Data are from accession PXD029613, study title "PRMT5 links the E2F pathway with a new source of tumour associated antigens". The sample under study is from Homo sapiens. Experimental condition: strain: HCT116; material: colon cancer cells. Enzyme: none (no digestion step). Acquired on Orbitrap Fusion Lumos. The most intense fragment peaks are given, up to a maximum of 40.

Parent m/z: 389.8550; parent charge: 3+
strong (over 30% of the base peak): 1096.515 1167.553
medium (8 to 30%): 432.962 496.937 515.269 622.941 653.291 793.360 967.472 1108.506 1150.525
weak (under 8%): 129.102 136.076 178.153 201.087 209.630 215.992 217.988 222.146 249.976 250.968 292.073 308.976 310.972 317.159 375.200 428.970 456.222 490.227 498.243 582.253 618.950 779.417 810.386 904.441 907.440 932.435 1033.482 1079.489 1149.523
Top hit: RRSDYDREA [0.90]
Mods: none
Intensity explained: 47%
Cleavages seen: 3 of 8
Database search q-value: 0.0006
Taxon: Homo sapiens
Observed mass: 1166.543 Da
Stretches of unproven order: R1-D4, R7-A9
Fragment ions:
mz,ion
1167.55,p
515.27,b4
653.29,y5
793.36,b6
490.23,y4
498.24,b4-NH3
932.44,b7-NH3
375.20,y3
136.08,imm. Y
201.09,y2-H2O